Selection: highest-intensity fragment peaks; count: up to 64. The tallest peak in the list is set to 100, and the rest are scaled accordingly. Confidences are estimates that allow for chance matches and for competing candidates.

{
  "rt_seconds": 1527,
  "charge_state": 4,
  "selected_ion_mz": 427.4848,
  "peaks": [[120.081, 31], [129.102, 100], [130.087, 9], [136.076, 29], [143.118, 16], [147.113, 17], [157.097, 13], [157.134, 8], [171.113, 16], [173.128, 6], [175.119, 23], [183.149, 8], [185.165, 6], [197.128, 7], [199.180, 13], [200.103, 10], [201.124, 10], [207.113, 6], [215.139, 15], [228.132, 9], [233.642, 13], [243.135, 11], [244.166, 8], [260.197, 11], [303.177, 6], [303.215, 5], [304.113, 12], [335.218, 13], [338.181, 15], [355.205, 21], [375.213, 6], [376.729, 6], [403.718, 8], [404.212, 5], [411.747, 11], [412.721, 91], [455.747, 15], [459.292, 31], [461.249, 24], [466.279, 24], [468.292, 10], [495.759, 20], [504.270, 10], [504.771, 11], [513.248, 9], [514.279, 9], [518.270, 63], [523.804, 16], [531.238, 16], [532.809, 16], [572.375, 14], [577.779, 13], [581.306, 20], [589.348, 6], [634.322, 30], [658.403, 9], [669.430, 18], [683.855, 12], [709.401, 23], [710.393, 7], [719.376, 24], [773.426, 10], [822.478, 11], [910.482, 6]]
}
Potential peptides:
1. LGVAVLEDHDAGINKR: high, 99%
Formula: C73H123N23O24; Monoisotopic mass: 1705.9111 Da; Share of listed intensity explained: 17%; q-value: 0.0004; Residues whose order the peaks leave open: L1-G2, E7-D8, A11-N14
Identified fragments: a2 143.118; b2 171.113; y1 175.119; y2 303.215; y8++ 455.747; y10++ 577.779; y11++ 634.322; y6 658.403; y12++ 683.855; y13++ 719.376; y7 773.426; y8 910.482

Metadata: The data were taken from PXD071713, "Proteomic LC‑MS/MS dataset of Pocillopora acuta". The sample originates from Pocillopora acuta. Recorded for this sample: material: whole larvae (pool of 10); time: planula larva. The peptides result from digestion with trypsin. These are HCD spectra acquired on Q Exactive HF.